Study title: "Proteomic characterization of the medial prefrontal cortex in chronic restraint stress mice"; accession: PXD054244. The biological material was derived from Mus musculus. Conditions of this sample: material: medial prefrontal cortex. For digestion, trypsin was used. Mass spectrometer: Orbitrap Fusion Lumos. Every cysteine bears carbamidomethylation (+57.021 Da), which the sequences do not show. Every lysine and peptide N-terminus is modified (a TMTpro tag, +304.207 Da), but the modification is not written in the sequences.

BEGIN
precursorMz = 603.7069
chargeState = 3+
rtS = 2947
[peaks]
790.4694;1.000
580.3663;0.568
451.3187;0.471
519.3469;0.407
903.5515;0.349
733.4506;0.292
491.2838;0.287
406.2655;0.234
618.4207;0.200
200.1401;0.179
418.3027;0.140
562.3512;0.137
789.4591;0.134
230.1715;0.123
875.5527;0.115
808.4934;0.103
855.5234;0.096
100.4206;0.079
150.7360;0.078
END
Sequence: TLVDGLVNIEK
Reliability: 99%
Mods: only the fixed ones
Formula: C69[13C]14H143N15[15N]4O24
Calculated monoisotopic mass: 1808.0904 Da
Error: +4.7 ppm
Matched intensity: 76%
Bond coverage: 8 of 10
Source protein: Rap guanine nucleotide exchange factor-like 1 (Rapgefl1, Q68EF8)
Protein's organism: Mus musculus
Stretches of unproven order: V7-I9
Matched peaks:
451.3187 → y1
580.3663 → y2
406.2655 → b1
519.3469 → b2
618.4207 → b3
733.4506 → b4
790.4694 → b5
903.5515 → b6
562.3512 → y2-H2O
875.5527 → a6